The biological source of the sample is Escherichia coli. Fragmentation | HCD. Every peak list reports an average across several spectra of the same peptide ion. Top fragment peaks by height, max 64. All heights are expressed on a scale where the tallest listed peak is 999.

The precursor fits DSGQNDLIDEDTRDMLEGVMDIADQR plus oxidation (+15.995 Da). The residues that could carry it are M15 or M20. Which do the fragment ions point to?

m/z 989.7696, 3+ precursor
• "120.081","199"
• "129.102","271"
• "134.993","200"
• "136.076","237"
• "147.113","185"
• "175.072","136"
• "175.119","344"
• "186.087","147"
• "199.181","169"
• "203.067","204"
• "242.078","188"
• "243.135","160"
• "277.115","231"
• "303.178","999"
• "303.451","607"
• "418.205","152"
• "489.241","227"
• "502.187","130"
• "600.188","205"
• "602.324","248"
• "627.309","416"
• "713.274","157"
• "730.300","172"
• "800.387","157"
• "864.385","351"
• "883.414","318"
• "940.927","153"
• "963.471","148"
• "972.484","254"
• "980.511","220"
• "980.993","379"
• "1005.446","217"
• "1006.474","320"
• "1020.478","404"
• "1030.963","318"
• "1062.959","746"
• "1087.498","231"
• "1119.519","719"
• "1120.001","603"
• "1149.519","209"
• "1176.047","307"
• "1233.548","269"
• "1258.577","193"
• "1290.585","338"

Assigned site M20: DSGQNDLIDEDTRDMLEGVM(ox)DIADQR. Supporting ion data: y7 at 864.385, y9 at 1020.478 and y10 at 1149.519. Fit: M20, not M15.

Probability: 0.99
Ion assignments: y1 (175.119) | y2 (303.178) | y3 (418.205) | y4 (489.241) | y5 (602.324) | y7 (864.385) | y9 (1020.478) | y10 (1149.519) | y15++ (883.414) | y16++ (940.927) | y17++ (1005.446) | y18++ (1062.959) | y19++ (1119.519) | y20++ (1176.047) | y21++ (1233.548) | y22++ (1290.585) | b2 (203.067) | b5 (502.187) | b7 (730.300) | y7-CH4SO (800.387) | y18-CH4SO++ (1030.963) | y19-CH4SO++ (1087.498) | y22-CH4SO++ (1258.577) | b3-H2O (242.078) | b6-NH3 (600.188) | b7-NH3 (713.274) | a2 (175.072) | internal-GQ (186.087) | internal-LE (243.135)